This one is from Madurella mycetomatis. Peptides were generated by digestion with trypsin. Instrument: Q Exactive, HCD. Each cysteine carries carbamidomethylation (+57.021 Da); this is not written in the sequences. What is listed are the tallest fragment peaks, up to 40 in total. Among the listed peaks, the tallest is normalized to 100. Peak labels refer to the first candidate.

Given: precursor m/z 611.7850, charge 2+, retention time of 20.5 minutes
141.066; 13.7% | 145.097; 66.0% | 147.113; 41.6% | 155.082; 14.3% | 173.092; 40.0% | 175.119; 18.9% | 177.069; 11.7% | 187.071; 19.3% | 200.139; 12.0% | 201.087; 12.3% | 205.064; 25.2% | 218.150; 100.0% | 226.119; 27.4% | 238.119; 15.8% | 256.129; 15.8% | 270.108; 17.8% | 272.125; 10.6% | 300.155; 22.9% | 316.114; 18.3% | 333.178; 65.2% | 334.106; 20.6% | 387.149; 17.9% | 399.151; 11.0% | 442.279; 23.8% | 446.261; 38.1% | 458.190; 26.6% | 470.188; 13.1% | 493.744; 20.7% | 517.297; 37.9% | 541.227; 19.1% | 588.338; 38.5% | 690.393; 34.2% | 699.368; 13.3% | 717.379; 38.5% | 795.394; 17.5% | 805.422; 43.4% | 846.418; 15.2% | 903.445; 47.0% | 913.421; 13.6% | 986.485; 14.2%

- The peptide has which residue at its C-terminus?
  Lysine [K].

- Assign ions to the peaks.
  147.11 y1 +K, 218.15 y2 +A, 333.18 y3 +D, 446.26 y4 +I, 517.30 y5 +A, 588.34 y6 +A, 717.38 y7 +E, 846.42 y8 +E, 903.45 y9 +G, 173.09 b2 +TA, 200.14 y2-H2O, 699.37 y7-H2O, 986.49 y10-CH4SO, 155.08 b2-H2O, 256.13 b3-CH4SO, 145.10 a2, 177.07 internal M[Oxidation]G-CO, 187.07 internal GE, 201.09 internal EA, 205.06 internal M[Oxidation]G, 272.13 internal EAA, 300.16 internal AID, 316.11 internal GEE, 334.11 internal M[Oxidation]GE, 387.15 internal GEEA

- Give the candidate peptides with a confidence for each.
  TAM[Oxidation]GEEAAIDAK (prob. 0.99)